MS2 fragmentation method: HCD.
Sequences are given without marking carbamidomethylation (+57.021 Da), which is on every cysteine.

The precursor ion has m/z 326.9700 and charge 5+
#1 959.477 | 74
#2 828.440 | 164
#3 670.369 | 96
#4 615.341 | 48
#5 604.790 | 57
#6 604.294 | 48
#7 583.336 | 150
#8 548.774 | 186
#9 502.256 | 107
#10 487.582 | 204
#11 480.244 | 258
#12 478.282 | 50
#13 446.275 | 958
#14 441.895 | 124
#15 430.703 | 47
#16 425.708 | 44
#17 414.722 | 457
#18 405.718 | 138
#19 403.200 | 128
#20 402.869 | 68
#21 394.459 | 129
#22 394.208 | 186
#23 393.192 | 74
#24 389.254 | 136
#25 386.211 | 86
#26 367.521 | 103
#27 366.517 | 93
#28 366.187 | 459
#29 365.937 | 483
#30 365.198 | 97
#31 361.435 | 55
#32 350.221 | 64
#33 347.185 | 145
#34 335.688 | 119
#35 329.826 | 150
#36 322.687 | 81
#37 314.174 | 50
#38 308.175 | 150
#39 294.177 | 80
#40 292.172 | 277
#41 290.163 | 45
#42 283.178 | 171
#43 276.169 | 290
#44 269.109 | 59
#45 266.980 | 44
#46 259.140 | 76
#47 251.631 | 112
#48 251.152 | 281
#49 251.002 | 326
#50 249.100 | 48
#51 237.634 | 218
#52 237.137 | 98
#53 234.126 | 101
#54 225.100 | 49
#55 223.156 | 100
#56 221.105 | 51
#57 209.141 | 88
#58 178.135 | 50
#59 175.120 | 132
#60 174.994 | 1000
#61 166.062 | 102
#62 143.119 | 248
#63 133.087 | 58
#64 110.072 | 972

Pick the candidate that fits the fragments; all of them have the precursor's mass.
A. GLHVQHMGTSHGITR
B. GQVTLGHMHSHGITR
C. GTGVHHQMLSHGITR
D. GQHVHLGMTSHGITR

A fits best.

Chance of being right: 90%
Marked peaks: 175.120 = y_1 | 276.169 = y_2 | 389.254 = y_3 | 446.275 = y_4 | 583.336 = y_5 | 292.172 = y_5++ | 670.369 = y_6 | 335.688 = y_6++ | 386.211 = y_7++ | 828.440 = y_8 | 414.722 = y_8++ | 959.477 = y_9 | 480.244 = y_9++ | 548.774 = y_10++ | 366.187 = y_10+++ | 441.895 = y_12+++ | 487.582 = y_13+++ | 308.175 = b_3 | 259.140 = y_2-NH3 | 405.718 = y_8-H2O++ | 604.294 = y_11-NH3++ | 290.163 = b_3-H2O | 143.119 = a_2 | 209.141 = int(HV-CO) | 223.156 = int(LH-CO) | 225.100 = int(SH) | 237.137 = int(HV) | 251.152 = int(LH) | 269.109 = int(HM) | 350.221 = int(LHV) | 365.198 = int(HVQ) | 478.282 = int(LHVQ) | 502.256 = int(HVQH) | 110.072 = imm. H | 604.790 = y_11-NH3++ isotope